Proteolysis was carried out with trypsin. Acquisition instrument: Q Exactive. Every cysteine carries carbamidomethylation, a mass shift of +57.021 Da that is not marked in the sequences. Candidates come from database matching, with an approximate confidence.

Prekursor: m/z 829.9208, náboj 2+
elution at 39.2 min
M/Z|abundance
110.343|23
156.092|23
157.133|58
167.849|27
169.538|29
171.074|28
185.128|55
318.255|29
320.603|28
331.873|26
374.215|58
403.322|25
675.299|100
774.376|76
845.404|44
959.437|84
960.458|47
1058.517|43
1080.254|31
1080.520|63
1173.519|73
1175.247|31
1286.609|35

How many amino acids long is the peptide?
A total of 16 residues.

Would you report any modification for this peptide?
No modifications to list.

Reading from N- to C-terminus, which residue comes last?
Arginine, R.

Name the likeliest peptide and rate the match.
ALSTLDVNAVGEDAQR
Conf.: 99%

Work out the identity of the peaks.
157.133 (a(2)) | 185.128 (b(2)) | 374.215 (y(3)) | 675.299 (y(6)) | 774.376 (y(7)) | 845.404 (y(8)) | 959.437 (y(9)) | 1058.517 (y(10)) | 1173.519 (y(11)) | 1286.609 (y(12))